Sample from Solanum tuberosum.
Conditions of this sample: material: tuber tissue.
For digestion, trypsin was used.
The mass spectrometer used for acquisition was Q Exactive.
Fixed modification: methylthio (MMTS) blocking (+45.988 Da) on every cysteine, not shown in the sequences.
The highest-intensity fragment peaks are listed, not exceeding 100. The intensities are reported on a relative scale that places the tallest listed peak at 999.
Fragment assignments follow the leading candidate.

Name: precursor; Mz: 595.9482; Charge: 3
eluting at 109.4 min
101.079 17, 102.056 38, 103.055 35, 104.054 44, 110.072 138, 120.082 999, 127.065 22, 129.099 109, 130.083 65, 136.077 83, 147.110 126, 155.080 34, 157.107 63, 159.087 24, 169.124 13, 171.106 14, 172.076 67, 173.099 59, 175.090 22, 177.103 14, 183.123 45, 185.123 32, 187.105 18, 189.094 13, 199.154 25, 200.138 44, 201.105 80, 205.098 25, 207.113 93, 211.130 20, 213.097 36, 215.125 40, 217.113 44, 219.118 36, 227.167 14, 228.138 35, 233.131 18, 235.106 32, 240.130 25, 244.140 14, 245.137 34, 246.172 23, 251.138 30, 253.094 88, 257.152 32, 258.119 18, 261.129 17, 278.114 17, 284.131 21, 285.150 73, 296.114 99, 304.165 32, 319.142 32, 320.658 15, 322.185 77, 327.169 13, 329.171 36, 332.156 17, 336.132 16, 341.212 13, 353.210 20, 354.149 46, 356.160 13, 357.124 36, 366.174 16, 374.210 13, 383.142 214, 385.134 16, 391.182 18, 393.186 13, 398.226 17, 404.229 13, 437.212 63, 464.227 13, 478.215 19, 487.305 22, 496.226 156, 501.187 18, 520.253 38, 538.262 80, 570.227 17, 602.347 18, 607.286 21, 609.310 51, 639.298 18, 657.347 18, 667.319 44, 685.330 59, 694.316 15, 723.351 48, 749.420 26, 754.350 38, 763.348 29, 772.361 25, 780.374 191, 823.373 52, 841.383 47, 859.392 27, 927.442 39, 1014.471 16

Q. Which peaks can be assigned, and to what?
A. y1 = 147.110, y3 = 383.142, y4 = 496.226, y5 = 609.310, y6 = 723.351, y7 = 780.374, y8 = 927.442, y8²⁺ = 464.227, y9 = 1014.471, b3 = 322.185, b4 = 437.212, b5 = 538.262, b6 = 685.330, b7 = 772.361, b8 = 859.392, y4-H2O = 478.215, y7-NH3 = 763.348, b5-H2O = 520.253, b6-H2O = 667.319, b7-H2O = 754.350, b8-H2O = 841.383, int. FG-CO = 177.103, int. FG = 205.098, int. FS-CO = 207.113, int. FS = 235.106, int. HD = 253.094, int. FGN = 319.142, int. LHD = 366.174, immonium H = 110.072, immonium F = 120.082

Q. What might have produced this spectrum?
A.
1. ALHDTFSSFGNILSCK - 0.99

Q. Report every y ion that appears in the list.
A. y1, y3, y4, y5, y6, y7, y8 and y9.